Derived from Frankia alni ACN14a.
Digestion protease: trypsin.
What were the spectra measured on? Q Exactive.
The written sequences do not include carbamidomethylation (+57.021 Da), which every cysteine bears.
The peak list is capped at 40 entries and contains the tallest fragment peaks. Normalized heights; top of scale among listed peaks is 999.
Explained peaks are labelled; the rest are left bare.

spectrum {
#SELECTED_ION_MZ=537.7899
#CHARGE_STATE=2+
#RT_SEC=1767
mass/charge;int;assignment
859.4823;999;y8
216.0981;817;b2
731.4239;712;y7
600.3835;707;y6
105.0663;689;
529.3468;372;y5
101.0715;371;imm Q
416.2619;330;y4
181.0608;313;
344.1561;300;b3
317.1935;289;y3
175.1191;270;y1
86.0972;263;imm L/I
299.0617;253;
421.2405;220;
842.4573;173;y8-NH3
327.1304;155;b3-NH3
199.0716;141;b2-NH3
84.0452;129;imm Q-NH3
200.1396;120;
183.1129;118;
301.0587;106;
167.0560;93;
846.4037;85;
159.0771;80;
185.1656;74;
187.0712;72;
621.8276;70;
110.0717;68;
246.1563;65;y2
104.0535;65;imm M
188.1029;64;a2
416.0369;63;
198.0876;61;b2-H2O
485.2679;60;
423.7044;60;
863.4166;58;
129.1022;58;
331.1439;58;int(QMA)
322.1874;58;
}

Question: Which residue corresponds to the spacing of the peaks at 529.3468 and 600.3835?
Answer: Delta = 71.0367; match: alanine (A) (residue mass 71.0371).

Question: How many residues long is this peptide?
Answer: A total of 10 residues.

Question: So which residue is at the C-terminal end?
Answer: That is arginine (R).

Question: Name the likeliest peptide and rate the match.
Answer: SQQMALVAAR
Match probability: 0.99
Other contenders: none

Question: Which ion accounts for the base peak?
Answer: The peak at m/z 859.4823 is the ion y8, which here means the last 8 residues (QMALVAAR), charge 1+.

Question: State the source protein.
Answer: Beta-ketoacyl-ACP synthase II (fab, Q0RE11), residues 73 to 82.

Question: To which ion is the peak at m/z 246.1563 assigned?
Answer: m/z 246.1563 is assigned as y2, that is, the last 2 residues (AR), charge 1+.

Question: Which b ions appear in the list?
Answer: b2 and b3.